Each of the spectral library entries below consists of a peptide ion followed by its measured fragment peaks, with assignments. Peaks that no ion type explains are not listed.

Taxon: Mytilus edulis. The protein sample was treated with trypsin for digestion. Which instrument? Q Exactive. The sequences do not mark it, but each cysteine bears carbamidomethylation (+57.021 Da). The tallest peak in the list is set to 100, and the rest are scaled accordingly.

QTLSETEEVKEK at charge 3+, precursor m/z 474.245
102.055 41 immonium E
129.102 100 y1-H2O
130.086 16 y1-NH3
147.113 25 y1
212.103 14 b2-H2O
213.086 8 b2-NH3
258.145 13 y2-H2O
276.155 9 y2
404.250 13 y3
503.319 9 y4
539.766 8 y9^2
541.261 8 b5-H2O
632.360 14 y5
761.408 11 y6
862.453 18 y7
Confidence in the match: near certain

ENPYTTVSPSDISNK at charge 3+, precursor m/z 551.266
129.102 100 y1-H2O
136.075 36 immonium Y
147.112 22 y1
226.083 21 b2-H2O
244.129 26 y2-NH3
261.155 21 y2
348.188 28 y3
380.695 26 y7^2
461.272 19 y4
663.327 45 y6
760.380 56 y7
847.412 32 y8
Confidence in the match: near certain

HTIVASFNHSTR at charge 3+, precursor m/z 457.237
110.071 100 immonium H
120.080 29 immonium F
175.118 14 y1
185.164 5 IV-CO internal
187.143 26 TI-CO internal
197.128 5 TI-H2O internal
211.118 4 a2
213.159 4 IV internal
215.138 12 TI internal
239.113 18 b2
250.632 10 y4^2
276.166 5 y2
352.197 5 b3
363.198 22 y3
451.264 4 b4
460.219 5 y8^2
500.255 14 y4
522.300 4 b5
591.323 5 b6-H2O
614.298 15 y5
761.362 8 y6
831.375 5 y7-NH3
848.397 14 y7
902.411 7 y8-NH3
919.433 21 y8
1018.501 14 y9
Confidence in the match: near certain

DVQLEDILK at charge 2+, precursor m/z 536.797
84.045 37 immonium E-H2O
84.081 23 immonium K-NH3
86.096 73 immonium L/I
101.071 35 immonium Q
102.055 18 immonium E
129.102 22 y1-H2O
130.086 14 y1-NH3
147.112 25 y1
187.107 100 a2
215.102 20 b2
260.197 15 y2
358.158 16 LED internal
420.742 12 y7-H2O^2
488.309 11 y4
617.347 14 y5
730.423 31 y6
841.468 17 y7-NH3
858.484 10 y7
Confidence in the match: very likely